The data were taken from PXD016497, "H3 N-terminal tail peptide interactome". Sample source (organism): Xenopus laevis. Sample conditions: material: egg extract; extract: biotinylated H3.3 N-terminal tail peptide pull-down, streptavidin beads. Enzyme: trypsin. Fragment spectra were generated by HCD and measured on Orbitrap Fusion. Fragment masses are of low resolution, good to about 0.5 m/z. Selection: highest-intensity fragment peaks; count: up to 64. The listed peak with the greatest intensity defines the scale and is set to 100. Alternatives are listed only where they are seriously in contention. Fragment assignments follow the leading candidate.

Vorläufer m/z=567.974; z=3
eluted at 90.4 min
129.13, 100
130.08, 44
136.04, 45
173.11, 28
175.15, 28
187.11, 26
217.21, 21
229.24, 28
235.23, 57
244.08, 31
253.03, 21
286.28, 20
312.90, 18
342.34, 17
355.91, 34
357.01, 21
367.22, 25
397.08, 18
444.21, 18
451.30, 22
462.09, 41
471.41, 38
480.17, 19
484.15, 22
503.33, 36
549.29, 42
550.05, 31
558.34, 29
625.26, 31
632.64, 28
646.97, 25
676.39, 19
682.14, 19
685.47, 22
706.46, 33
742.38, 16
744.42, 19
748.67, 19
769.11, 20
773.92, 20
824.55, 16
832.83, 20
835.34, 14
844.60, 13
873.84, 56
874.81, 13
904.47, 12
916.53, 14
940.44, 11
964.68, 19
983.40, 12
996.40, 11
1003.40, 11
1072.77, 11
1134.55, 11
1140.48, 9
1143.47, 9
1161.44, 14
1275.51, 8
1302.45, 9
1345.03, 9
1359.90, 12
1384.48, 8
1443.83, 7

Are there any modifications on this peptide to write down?
No.

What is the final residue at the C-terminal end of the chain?
Lysine [K].

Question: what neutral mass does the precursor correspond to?
1700.900 Da = 3 × (m/z − 1.00728).

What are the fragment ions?
* 480.17 = y4
* 706.46 = y6 +LL
* 835.34 = y7 +E
* 964.68 = y8 +E
* 1134.55 = y10 +GL
* 471.41 = b4
* 625.26 = b6 +PG
* 996.40 = b9 +LEE
* 676.39 = b12²⁺ +LLE
* 129.13 = y1-H2O

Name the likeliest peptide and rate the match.
1) NKDLPGLEELLEGFK: confident, 99%

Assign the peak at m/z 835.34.
At m/z 835.34: y7, corresponding to the last 7 residues (ELLEGFK), charge 1+.

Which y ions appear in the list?
y4, y6, y7, y8 and y10.